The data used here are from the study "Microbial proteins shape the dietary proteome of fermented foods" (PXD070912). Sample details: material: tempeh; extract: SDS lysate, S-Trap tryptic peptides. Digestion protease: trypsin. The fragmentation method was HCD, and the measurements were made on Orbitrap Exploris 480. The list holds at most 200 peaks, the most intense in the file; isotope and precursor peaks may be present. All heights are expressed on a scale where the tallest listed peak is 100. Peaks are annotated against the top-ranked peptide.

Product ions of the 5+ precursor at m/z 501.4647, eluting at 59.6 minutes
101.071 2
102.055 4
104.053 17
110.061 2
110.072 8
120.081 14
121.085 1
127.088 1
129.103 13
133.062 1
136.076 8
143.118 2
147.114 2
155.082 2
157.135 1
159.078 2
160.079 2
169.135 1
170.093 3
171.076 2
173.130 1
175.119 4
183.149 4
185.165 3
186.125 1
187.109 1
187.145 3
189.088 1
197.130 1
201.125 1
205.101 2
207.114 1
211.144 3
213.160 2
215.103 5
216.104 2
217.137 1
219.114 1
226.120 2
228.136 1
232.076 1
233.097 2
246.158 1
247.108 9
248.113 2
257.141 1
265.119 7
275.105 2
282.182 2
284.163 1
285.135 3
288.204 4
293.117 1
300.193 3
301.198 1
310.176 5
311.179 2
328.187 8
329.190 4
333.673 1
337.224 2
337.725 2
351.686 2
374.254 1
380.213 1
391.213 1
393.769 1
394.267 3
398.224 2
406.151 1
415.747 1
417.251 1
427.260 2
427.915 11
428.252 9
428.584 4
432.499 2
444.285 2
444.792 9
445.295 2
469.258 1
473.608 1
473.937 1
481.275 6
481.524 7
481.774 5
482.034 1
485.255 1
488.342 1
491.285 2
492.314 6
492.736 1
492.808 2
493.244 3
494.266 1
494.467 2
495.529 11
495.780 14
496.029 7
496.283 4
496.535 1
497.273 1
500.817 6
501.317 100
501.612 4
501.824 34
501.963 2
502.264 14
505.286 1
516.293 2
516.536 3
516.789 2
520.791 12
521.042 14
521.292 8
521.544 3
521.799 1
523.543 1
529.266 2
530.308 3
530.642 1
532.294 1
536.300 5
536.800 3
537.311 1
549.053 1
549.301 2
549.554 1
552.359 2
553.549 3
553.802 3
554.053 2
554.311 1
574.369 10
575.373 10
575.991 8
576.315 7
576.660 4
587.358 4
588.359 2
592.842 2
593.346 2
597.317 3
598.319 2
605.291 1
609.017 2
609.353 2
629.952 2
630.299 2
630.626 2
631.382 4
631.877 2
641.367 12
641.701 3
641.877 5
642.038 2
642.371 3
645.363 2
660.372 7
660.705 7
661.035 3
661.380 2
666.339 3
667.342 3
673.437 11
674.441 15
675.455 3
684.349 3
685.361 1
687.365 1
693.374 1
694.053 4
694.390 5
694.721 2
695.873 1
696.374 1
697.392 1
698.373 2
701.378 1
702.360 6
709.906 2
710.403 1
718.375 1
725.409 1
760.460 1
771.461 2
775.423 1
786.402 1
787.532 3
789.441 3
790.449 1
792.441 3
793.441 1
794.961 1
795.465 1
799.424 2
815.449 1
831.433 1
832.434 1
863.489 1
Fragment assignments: 104.053 Imm-M, 641.367 y13 2+, 427.915 y13 3+, 428.252 internal-KGLE, 136.076 Imm-Y, 110.072 Imm-H, 575.991 y17 3+, 660.705 y20 3+ M+1, 265.119 a2, 660.372 y20 3+, 536.300 y11 2+, 694.390 y21 3+ M+1, 102.055 a1, 175.119 y1, 587.358 y5, 694.053 y21 3+, 288.204 y2, 661.035 y20 3+ M+2, 530.308 y16 3+, 536.800 y11 2+ M+1, 694.721 y21 3+ M+2, 282.182 internal-PLA, 593.346 y12 2+ M+1, 592.842 y12 2+, 609.353 y18 3+ M+1, 588.359 y5 M+1, 275.105 b2-H2O, 609.017 y18 3+, 863.489 y17 2+, 391.213 internal-GPVH, 293.117 b2, 417.251 y3, 701.378 y14-NH3 2+, 530.642 y16 3+ M+1
Rank 1: EYMTGPVHGIHPLANGGGKGLELR
Probability correct: 0.99
Alternatives: -
Modified residues: none
Mass error: +2.8 ppm
Intensity explained: 20%
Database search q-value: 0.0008